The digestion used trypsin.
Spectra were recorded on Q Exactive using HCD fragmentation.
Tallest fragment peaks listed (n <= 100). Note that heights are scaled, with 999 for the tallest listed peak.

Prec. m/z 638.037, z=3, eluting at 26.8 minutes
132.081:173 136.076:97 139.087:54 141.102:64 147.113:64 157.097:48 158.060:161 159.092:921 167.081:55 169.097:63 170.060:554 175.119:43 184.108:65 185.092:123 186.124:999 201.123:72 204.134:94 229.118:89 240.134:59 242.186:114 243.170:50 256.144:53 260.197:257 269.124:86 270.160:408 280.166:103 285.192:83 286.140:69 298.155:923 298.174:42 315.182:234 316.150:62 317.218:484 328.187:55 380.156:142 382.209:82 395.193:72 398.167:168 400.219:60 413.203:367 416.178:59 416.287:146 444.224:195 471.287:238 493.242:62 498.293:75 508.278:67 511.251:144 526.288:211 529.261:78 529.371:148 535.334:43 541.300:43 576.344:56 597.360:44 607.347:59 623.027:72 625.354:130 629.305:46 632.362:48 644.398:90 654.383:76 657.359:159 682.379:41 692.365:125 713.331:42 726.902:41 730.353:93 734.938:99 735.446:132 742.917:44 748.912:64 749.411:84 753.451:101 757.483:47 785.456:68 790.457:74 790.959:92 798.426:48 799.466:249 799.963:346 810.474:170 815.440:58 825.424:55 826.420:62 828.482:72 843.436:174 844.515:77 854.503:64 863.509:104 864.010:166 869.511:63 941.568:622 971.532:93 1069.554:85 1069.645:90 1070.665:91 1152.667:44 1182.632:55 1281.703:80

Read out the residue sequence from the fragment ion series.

Precursor (3+) at m/z 638.037: neutral mass 1911.089 Da.

y ions read from the C-terminal end; the starting point is water plus a proton (19.018):
y2 260.197: +241.179 = maybe K + L/I; order not shown
y3 317.218: +57.021 = G
y4 416.287: +99.069 = V
y5 529.371: +113.084 = L/I
y6 644.398: +115.027 = D
y7 757.483: +113.085 = L/I
y8 844.515: +87.032 = S
y9 941.568: +97.053 = P
Whole peptide (MH+) minus the last y ion: 970.53 = a gap of unknown composition

b ions read from the N-terminal end; the starting point is a proton (1.007):
b2 315.182: +314.175 = maybe K + W; order not shown
b3 444.224: +129.042 = E
b 629.305: +185.081 = maybe A + N, or G + Q; order not shown
b 730.353: +101.048 = T
b 843.436: +113.083 = L/I
b 971.532: +128.096 = K

From these steps alone: (314.175 Da)E(185.081 Da)TLKPSLDLVG(241.179 Da). Any L could be I.

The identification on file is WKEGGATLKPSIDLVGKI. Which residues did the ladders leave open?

The gap of 314.175 is WK, calculated 314.174.
The gap of 185.081 is GGA, calculated 185.080.
The gap of 241.179 is KI, calculated 241.179.
Whole peptide: calculated 1911.083 Da, measured 1911.089.

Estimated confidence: 99%
Fragment ions: 157.10: internal VG; 159.09: imm. W; 167.08: internal PS-H2O; 185.09: internal PS; 186.12: internal GK; 201.12: internal SI; 229.12: internal ID; 242.19: y2-H2O; 243.17: y2-NH3; 260.20: y2; 280.17: internal PSI-H2O; 285.19: internal VGK; 298.16: b2-NH3; 298.17: internal PSI; 315.18: b2; 316.15: internal SID; 317.22: y3; 328.19: internal DLV; 413.20: internal PSID; 416.29: y4; 444.22: b3; 471.29: y9^2+; 526.29: internal PSIDL; 529.37: y5; 535.33: y10^2+; 625.35: internal PSIDLV; 629.31: b6; 632.36: parent-NH3^3+; 644.40: y6; 692.37: b13^2+; 713.33: b7-NH3; 730.35: b7; 734.94: y15^2+; 735.45: y15^2+ M+1; 748.91: b14^2+; 749.41: b14^2+ M+1; 757.48: y7; 790.46: y16-H2O^2+; 790.96: y16-H2O^2+ M+1; 799.47: y16^2+; 799.96: y16^2+ M+1; 815.44: a8; 825.42: b8-H2O; 843.44: b8; 844.52: y8; 854.50: y17-H2O^2+; 863.51: y17^2+; 864.01: y17^2+ M+1; 941.57: y9; 971.53: b9